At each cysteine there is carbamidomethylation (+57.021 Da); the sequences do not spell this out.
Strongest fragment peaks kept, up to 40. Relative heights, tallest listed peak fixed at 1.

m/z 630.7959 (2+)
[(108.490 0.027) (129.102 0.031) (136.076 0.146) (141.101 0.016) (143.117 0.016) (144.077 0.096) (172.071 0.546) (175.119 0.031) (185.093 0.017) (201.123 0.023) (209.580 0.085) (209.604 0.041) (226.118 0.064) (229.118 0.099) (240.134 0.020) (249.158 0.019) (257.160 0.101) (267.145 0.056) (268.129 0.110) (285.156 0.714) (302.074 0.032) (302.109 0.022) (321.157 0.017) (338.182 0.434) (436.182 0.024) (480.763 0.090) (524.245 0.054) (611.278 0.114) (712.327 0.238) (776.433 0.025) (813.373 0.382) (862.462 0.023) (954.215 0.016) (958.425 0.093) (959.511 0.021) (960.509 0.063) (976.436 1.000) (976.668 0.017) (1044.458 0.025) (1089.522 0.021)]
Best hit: NGIYTTSADYR
Assignment confidence: very high
Modified residues: none
Calculated mass: 1259.5782 Da
Explained intensity: 84%
Cleavages seen: 8 of 10
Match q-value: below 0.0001
Protein's organism: Liquorilactobacillus hordei
Neutral mass: 1259.577 Da
Annotation:
  976.436 y8
  285.156 b3
  172.071 b2
  338.182 y2
  813.373 y7
  712.327 y6
  136.076 imm. Y
  611.278 y5
  268.129 b3-NH3
  257.160 a3
  144.077 a2
  958.425 y8-H2O
  267.145 b3-H2O
  524.245 y4
  175.119 y1
  436.182 y3-NH3
  1089.522 y9
  321.157 y2-NH3

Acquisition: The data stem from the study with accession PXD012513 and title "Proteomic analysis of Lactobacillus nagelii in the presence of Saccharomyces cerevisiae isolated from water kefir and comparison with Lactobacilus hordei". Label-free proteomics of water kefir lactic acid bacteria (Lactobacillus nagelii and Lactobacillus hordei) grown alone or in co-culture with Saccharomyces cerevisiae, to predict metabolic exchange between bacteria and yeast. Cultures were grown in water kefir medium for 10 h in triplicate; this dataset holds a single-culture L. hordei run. Recorded for this sample: organism: Liquorilactobacillus hordei; strain: TMW 1.1822; material: whole culture cells; treatment: none (single culture); time: 10 hour; medium: water kefir medium. Protein digestion was performed with trypsin. The peptide ions were fragmented by HCD; the mass spectrometer was Q Exactive HF.